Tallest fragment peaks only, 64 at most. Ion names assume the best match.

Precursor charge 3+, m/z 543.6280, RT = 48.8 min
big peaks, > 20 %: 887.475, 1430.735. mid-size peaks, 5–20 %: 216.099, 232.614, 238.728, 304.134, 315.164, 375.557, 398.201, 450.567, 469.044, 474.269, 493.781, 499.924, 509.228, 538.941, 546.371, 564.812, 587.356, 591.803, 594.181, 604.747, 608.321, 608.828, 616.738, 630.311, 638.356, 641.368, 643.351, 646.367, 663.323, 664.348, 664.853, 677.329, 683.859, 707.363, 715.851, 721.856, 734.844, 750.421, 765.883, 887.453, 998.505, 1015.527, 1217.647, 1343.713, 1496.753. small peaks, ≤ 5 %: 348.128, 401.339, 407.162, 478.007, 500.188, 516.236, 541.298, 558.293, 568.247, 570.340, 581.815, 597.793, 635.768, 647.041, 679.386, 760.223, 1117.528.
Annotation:
- 216.099: int. SQ
- 474.269: y4
- 564.812: y9(2+)
- 587.356: y5
- 608.321: y10(2+)
- 608.828: y10(2+) M+1
- 707.363: y12-17(2+)
- 750.421: y6
- 887.475: y7
- 998.505: y8-17
- 1015.527: y8
- 1343.713: y11
- 1430.735: y12
Best candidate: VVSQSLQHYLELGR (firm, 99%)
Mods: none
Theoretical neutral mass: 1627.8682 Da
Explained intensity: 43%
Bond coverage: 9 of 13
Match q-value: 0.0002
Source protein: Ubiquitin conjugation factor E4 B (UBE4B, O95155)
Location: 624-637
Species: Homo sapiens

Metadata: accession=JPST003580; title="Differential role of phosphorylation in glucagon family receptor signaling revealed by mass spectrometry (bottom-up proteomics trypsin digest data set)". Derived from Homo sapiens. The sample: strain: FreeStyle 293-F; material: cells; treatment: vehicle (DMSO); time: 10 min. The protease here was trypsin.